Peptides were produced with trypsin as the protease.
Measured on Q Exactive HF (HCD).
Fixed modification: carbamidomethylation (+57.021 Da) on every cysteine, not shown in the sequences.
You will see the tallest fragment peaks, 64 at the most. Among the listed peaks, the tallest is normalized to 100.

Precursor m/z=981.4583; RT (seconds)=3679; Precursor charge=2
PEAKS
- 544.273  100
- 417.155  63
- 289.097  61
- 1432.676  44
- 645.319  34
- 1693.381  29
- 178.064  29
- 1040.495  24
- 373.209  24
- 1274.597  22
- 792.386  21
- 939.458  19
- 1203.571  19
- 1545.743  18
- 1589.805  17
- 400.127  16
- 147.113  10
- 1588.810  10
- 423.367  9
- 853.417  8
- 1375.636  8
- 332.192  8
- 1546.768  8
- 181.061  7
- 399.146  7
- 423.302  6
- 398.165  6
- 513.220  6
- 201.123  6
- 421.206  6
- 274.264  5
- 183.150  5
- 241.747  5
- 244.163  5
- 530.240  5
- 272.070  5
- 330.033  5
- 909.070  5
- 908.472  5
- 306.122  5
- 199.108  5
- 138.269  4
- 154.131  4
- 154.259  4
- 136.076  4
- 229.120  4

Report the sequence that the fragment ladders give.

The 2+ precursor ion, m/z 981.4583, has neutral mass 1960.902 Da.

y fragments, read from the C-terminus, starting with one water and one proton (19.018):
y1 147.113: +128.095 = K
y3 332.192: +185.079 = a gap that fits A + N, or G + Q (order open)
y5 544.273: +212.081 = a gap that fits D + P (order open)
y6 645.319: +101.046 = T
y7 792.386: +147.067 = F
y8 939.458: +147.072 = F
y9 1040.495: +101.037 = T
y10 1203.571: +163.076 = Y
y11 1274.597: +71.026 = A
y12 1375.636: +101.039 = T
y13 1432.676: +57.040 = G
y14 1545.743: +113.067 = L/I
Spacing between the final y ion and MH+: 416.17 = an open gap

We read the b series from the N-terminus, starting from a proton (1.007):
b2 289.097: +288.090 = a gap that fits C(+57.02) + Q (order open)
b3 417.155: +128.058 = Q
b4 530.240: +113.085 = L/I

Sequence with mass gaps: [288.090 Da]QLGTAYTFFT[212.081 Da][185.079 Da]K. Read L as L or I.

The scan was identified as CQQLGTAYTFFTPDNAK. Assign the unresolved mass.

C[Carbamidomethyl]Q accounts for the 288.090 gap (calc. 288.089).
PD accounts for the 212.081 gap (calc. 212.080).
NA accounts for the 185.079 gap (calc. 185.080).
Calculated mass 1960.899 Da; observed 1960.902 Da.

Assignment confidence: 99%
Matched peaks:
| m/z | ion |
|---|---|
| 136.076 | immonium Y |
| 147.113 | y1 |
| 199.108 | internal-TP |
| 201.123 | y2-NH3 |
| 272.070 | b2-NH3 |
| 289.097 | b2 |
| 332.192 | y3 |
| 398.165 | internal-PDNA |
| 399.146 | b3-H2O |
| 400.127 | b3-NH3 |
| 417.155 | b3 |
| 513.220 | b4-NH3 |
| 530.240 | b4 |
| 544.273 | y5 |
| 645.319 | y6 |
| 792.386 | y7 |
| 939.458 | y8 |
| 1040.495 | y9 |
| 1203.571 | y10 |
| 1274.597 | y11 |
| 1375.636 | y12 |
| 1432.676 | y13 |
| 1545.743 | y14 |